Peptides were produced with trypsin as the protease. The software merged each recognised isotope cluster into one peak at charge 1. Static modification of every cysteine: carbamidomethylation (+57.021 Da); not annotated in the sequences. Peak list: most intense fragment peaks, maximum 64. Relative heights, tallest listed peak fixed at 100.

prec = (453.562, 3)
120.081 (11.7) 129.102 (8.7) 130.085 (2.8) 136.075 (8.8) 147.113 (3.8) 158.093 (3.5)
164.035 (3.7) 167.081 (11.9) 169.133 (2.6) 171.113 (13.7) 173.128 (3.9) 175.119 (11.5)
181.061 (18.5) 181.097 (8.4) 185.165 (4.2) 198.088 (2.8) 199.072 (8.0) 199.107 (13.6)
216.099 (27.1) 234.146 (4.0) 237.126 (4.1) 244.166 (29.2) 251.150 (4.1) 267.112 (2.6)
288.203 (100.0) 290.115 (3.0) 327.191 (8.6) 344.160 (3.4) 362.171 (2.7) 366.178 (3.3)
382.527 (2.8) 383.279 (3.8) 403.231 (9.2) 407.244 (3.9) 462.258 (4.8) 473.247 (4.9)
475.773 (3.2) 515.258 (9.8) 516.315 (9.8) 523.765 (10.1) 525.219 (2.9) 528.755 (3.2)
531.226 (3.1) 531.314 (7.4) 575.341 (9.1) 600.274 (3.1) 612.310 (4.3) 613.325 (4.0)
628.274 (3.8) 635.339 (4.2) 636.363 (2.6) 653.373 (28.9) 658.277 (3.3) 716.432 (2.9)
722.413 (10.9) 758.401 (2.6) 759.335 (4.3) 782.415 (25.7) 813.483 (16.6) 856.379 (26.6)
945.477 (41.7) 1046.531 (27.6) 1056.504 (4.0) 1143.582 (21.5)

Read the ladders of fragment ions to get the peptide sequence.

Since the precursor at m/z 453.562 has charge 3+, its neutral mass is 1357.664 Da.

From the C-terminus, the y series, with water plus one proton (19.018) as its origin:
y1 175.119: +156.101 = R
y2 288.203: +113.084 = L/I
y3 403.231: +115.028 = D
y4 516.315: +113.084 = L/I
y5 653.373: +137.058 = H
y6 782.415: +129.042 = E
y7 945.477: +163.062 = Y
y8 1046.531: +101.054 = T
y9 1143.582: +97.051 = P
Step from the last y ion to MH+: 215.09 = a gap that fits N + T, or Q + S (order open)

Reading, N- to C-terminus: [215.09 Da]PTYEHLDLR (unresolved stretches are given as masses). L stands for leucine or isoleucine, which have the same mass.

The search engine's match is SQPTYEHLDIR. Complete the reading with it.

SQ weighs 215.091, for the gap of 215.09.
Whole peptide: calculated 1357.663 Da, measured 1357.664.

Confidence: secure
Fragment ions: immonium Y (136.075) | y1-NH3 (158.093) | internal PT-CO (171.113) | y1 (175.119) | internal PT-H2O (181.097) | b2-H2O (198.088) | b2-NH3 (199.072) | internal PT (199.107) | b2 (216.099) | internal HL (251.150) | y2 (288.203) | y5++ (327.191) | internal PTY-H2O (344.160) | internal PTY (362.171) | internal HLD (366.178) | y3 (403.231) | y7++ (473.247) | y8-NH3++ (515.258) | y4 (516.315) | y8++ (523.765) | internal PTYEH (628.274) | y5 (653.373) | y6 (782.415) | y7 (945.477) | y8 (1046.531) | y9 (1143.582)